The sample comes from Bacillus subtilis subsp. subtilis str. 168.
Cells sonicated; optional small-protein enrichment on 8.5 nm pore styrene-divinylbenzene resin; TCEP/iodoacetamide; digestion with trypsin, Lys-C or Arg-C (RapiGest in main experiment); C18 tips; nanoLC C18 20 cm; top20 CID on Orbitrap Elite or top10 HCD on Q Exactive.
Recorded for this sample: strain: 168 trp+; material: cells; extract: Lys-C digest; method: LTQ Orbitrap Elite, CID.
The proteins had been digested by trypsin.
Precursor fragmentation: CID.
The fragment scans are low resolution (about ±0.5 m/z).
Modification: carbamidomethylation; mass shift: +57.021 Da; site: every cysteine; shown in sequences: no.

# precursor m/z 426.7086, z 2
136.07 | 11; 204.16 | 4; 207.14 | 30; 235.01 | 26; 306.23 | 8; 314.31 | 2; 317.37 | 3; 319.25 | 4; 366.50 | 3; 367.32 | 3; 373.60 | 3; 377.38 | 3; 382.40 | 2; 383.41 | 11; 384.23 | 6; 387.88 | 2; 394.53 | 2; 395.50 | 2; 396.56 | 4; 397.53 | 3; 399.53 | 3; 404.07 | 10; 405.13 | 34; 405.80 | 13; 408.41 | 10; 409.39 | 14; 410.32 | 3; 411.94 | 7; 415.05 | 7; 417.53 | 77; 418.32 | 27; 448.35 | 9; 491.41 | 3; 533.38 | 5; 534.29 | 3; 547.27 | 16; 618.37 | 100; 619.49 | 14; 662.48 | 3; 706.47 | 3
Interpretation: AYAVEGDK
Match confidence: 0.99
Modified residues: none | Molecular formula: C37H57N9O14 | Theoretical neutral mass: 851.4025 Da | Precursor error: +0.2 ppm | Bonds covered: 5 of 7 | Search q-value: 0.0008
Annotation:
y6 618.37
precursor-H2O++ 417.53
b4 405.13
a2 207.14
b2 235.01
y5 547.27
y6 M+1 619.49
Imm-Y 136.07
y4 448.35
b3 306.23
y3 319.25
b7 706.47